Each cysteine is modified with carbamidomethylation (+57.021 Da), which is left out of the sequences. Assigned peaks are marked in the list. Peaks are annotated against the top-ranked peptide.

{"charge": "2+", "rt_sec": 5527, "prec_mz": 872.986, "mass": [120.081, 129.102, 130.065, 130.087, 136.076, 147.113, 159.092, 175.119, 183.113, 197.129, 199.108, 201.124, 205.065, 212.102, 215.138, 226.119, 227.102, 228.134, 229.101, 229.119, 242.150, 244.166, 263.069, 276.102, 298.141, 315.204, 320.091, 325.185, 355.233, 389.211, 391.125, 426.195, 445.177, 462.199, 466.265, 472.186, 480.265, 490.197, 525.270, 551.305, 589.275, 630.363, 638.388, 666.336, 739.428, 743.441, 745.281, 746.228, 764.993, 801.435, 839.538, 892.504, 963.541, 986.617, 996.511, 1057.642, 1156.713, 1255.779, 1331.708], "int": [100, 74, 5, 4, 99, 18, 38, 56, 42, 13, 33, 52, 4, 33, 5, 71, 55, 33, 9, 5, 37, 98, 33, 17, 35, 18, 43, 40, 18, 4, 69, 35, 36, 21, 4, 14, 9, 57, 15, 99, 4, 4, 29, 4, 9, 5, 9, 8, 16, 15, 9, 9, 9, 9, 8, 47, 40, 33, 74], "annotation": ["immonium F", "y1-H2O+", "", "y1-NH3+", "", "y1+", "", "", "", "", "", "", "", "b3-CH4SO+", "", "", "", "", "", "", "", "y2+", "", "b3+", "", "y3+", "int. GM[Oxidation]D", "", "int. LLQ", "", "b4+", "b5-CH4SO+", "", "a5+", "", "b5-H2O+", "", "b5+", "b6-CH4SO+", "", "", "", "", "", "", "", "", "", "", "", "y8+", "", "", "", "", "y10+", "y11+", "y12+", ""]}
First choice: AGM[Oxidation]DVVVAFGLLQLAPK
Chance of being right: 99%
Mods: oxidation on M3
Formula: C80H133N19O22S
Theoretical neutral mass: 1743.9593 Da
Matched intensity: 43%
Bonds covered: 9 of 16
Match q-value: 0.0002
Residues the ladder does not order: A1-M3, A8-F9, G10-L14

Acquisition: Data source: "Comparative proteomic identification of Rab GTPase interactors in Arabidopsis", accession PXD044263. Source organism: Arabidopsis thaliana. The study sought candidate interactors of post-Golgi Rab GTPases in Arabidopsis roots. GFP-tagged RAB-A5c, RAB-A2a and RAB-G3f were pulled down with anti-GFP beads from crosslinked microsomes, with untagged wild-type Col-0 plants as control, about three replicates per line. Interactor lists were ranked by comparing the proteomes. Recorded for this sample: strain: Col-0; material: roots; treatment: naphthyl acetic acid; dose: 5 µM; time: 3 days after treatment (17 days growth); medium: 0.3x Murashige and Skoog, 1% sucrose, liquid; extract: anti-GFP co-immunoprecipitation of crosslinked microsomes. The enzyme used for digestion was trypsin. What were the spectra measured on? Q Exactive.